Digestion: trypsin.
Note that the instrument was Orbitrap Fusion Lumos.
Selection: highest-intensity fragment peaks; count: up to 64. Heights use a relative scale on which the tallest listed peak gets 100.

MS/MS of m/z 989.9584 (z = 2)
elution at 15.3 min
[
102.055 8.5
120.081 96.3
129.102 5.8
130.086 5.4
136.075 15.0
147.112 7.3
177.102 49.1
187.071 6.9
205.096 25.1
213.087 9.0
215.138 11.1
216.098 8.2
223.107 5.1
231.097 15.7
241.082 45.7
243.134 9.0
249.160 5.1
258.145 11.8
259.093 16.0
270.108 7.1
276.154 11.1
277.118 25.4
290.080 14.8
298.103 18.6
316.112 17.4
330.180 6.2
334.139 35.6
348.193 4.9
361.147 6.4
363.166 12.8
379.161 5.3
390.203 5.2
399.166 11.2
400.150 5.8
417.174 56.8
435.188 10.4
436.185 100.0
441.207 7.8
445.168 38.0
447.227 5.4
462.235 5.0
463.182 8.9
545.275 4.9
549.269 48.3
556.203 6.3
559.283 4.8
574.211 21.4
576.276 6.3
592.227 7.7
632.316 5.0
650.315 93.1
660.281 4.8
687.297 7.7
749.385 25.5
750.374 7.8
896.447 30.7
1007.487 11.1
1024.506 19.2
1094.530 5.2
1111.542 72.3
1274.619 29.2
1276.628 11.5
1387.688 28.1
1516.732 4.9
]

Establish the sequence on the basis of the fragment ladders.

Given a precursor m/z of 989.9584 and a charge of 2+, the neutral mass equals 1977.902 Da.

y series | from C-terminus | start H2O + H+ (19.018):
y1 147.112: +128.094 = K
y2 276.154: +129.042 = E
y3 436.185: +160.031 = C(+57.02)
y4 549.269: +113.084 = L/I
y5 650.315: +101.046 = T
y6 749.385: +99.070 = V
y7 896.447: +147.062 = F
y8 1024.506: +128.059 = Q
y9 1111.542: +87.036 = S
y11 1387.688: +276.146 = a gap that fits L/I + Y (order open)
y12 1516.732: +129.044 = E
From the end of the y ladder to the whole peptide (MH+): 462.18 = a gap, left open

b ladder, read from the N-terminal end, beginning with a proton (1.007):
b2 259.093: +258.086 = a gap consistent with E + E
b3 316.112: +57.019 = G
b4 463.182: +147.070 = F
b5 592.227: +129.045 = E

Reading, N- to C-terminus: [258.086]GFE[276.146]SQFVTLC(cam)EK (unresolved stretches are given as masses). Read L as L or I.

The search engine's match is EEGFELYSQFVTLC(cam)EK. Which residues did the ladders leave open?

258.086 = EE (calculated 258.085)
276.146 = LY (calculated 276.147)
Its calculated mass is 1977.903 Da, and the precursor gives 1977.902.

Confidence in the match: 0.99
Ions assigned: y1 147.112, y2 276.154, y3 436.185, y4 549.269, y5 650.315, y6 749.385, y7 896.447, y8 1024.506, y9 1111.542, y11 1387.688, y12 1516.732, b2 259.093, b3 316.112, b4 463.182, b5 592.227, y1-H2O 129.102, y1-NH3 130.086, y2-H2O 258.145, y8-NH3 1007.487, b2-H2O 241.082, b3-H2O 298.103, b4-H2O 445.168, b5-H2O 574.211, b6-H2O 687.297, a1 102.055, a2 231.097, a4 435.188, internal-GF-CO 177.102, internal-EG 187.071, internal-GF 205.096, internal-TL 215.138, internal-SQ 216.098, internal-EL 243.134, internal-FE 277.118, internal-C(cam)E 290.080, internal-FVT-H2O 330.180, internal-EGF 334.139, internal-FVT 348.193, internal-YSQ-H2O 361.147, internal-SQF 363.166, internal-YSQ 379.161, internal-FEL 390.203, internal-SQFV 462.235, Imm-F 120.081, Imm-Y 136.075